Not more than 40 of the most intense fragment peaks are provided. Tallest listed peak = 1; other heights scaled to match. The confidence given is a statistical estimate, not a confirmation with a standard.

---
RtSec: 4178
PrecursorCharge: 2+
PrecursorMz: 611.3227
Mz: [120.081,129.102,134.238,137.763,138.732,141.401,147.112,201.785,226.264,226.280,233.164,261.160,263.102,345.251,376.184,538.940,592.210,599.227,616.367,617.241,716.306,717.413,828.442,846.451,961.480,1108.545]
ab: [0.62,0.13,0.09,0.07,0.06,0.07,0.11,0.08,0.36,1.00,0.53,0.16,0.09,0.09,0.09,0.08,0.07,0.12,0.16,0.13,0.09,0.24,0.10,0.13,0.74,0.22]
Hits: {"LFDETAAEVVK": "99%"}
Formula: C55H88N12O19 | Monoisotopic mass: 1220.6289 Da | Cleavages seen: 7 of 10 | Protein: Uncharacterized protein (CHLRE_10g452450v5, A0A2K3DB95) | Protein's organism: Chlamydomonas reinhardtii | Observed mass: 1220.631 Da
Peak identities:
mz,ion
147.112,y1
345.251,y3
616.367,y6
717.413,y7
846.451,y8
961.480,y9
1108.545,y10
261.160,b2
376.184,b3
129.102,y1-H2O
828.442,y8-H2O
233.164,a2
263.102,internal FD
120.081,imm(F)

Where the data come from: Organisms in this study: Synechocystis sp. PCC 6803 and Chlamydomonas reinhardtii. Conditions of this sample: extract: co-immunoprecipitation eluate, in-gel trypsin digest. Digestion: trypsin. Fragmentation was done with HCD.